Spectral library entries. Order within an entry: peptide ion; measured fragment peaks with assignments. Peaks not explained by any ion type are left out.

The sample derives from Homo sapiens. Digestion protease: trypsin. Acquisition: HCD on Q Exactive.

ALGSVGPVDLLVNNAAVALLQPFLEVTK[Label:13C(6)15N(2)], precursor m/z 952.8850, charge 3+
101.071   17.9 imm(Q)
120.081   82.3 imm(F)
157.133   15.6 a2+
185.129   20.9 b2+
242.150   22.5 b3+
256.175   13.1 y2+
300.131   14.2 internal NNA
311.172   12.3 b4-H2O+
355.242   17.2 y3+
400.256   9.8 a5+
410.241   20.0 b5-H2O+
428.251   15.4 b5+
441.249   11.0 internal LVNN
467.264   10.2 b6-H2O+
484.285   15.4 y4+
487.256   21.7 internal PFLE
841.493   100.0 y7+
909.500   9.7 b10+
969.553   26.7 y8+
1004.580   13.0 b11-H2O+
1022.592   13.6 b11+
1082.636   42.1 y9+
1121.664   14.0 b12+
1195.729   20.1 y10+
1266.760   35.6 y11+
1365.828   14.0 y12+
1436.853   10.5 y13+
Estimated confidence: high

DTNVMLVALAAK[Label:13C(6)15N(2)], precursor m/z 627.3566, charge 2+
104.053   14.5 imm(M)
137.117   14.7 y1-H2O+
155.128   16.8 y1+
189.087   34.9 a2+
199.072   31.6 b2-H2O+
217.082   33.2 b2+
226.165   19.4 y2+
284.199   12.5 internal LVA
297.202   37.4 y3+
313.115   47.5 b3-H2O+
327.203   15.5 internal ALAA
331.125   66.5 b3+
344.199   14.0 internal VML
402.198   17.6 a4+
410.286   16.1 y4+
415.238   19.5 internal MLVA
430.192   29.7 b4+
481.325   33.3 y5+
580.391   37.6 y6+
693.474   57.4 y7+
824.519   100.0 y8+
Estimated confidence: high

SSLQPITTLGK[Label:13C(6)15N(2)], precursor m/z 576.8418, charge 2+
101.072   27.2 imm(Q)
137.117   17.0 y1-H2O+
147.077   14.2 a2+
155.127   12.1 y1+
175.072   12.3 b2+
212.150   11.6 y2+
270.146   39.8 b3-H2O+
288.156   9.1 b3+
312.193   6.0 internal PIT
325.233   11.9 y3+
369.238   5.1 y7++
424.262   21.5 y8-H2O++
426.283   16.9 y4+
527.330   23.9 y5+
719.451   5.9 y7-H2O+
737.467   100.0 y7+
847.516   6.3 y8-H2O+
848.498   16.1 y8-NH3+
Estimated confidence: high

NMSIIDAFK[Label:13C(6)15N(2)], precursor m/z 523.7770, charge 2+
104.054   28.1 imm(M)
120.082   100.0 imm(F)
137.116   18.9 y1-H2O+
155.127   39.6 y1+
173.129   44.5 internal SI-CO
201.124   36.9 internal SI
218.096   75.1 a2+
229.065   15.8 b2-NH3+
246.090   19.2 b2+
302.198   23.2 y2+
315.114   18.4 b3-H2O+
373.233   25.3 y3+
488.260   29.5 y4+
601.342   60.1 y5+
714.424   18.4 y6+
801.464   77.9 y7+
Estimated confidence: high

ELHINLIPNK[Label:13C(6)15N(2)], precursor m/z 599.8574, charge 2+
110.072   52.0 imm(H)
137.117   34.8 y1-H2O+
155.128   22.5 y1+
183.150   6.5 internal IP-CO
200.141   10.5 internal IN-CO
211.145   5.3 internal IP
212.103   21.8 internal PN
215.139   10.7 a2+
223.156   8.3 internal LH-CO
228.135   8.5 internal IN
251.151   10.4 internal LH
252.144   5.6 y2-NH3+
269.171   20.2 y2+
325.190   4.4 internal IPN
341.221   8.9 internal INL
348.212   7.1 y3-H2O+
349.197   16.5 y3-NH3+
362.182   17.0 b3-H2O+
365.192   10.3 internal HIN
366.224   100.0 y3+
380.194   37.5 b3+
475.265   5.5 b4-H2O+
478.277   11.1 internal LHIN
478.794   18.0 y8++
493.277   7.6 b4+
589.312   12.8 b5-H2O+
590.850   6.0 p-H2O++
607.322   14.4 b5+
692.414   4.7 a6+
702.395   20.5 b6-H2O+
703.386   6.7 b6-NH3+
706.432   6.5 y6+
720.406   33.4 b6+
815.476   5.0 b7-H2O+
819.515   8.1 y7+
833.496   13.6 b7+
Estimated confidence: high

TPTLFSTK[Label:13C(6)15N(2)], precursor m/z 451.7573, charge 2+
120.081   46.2 imm(F)
137.117   62.5 y1-H2O+
155.127   71.6 y1+
171.113   57.7 a2+
181.098   17.4 b2-H2O+
199.108   38.5 b2+
256.175   19.4 y2+
343.208   27.0 y3+
401.234   62.2 y7++
490.276   53.3 y4+
603.359   45.5 y5+
686.395   13.0 y6-H2O+
704.411   100.0 y6+
801.463   16.5 y7+
Estimated confidence: high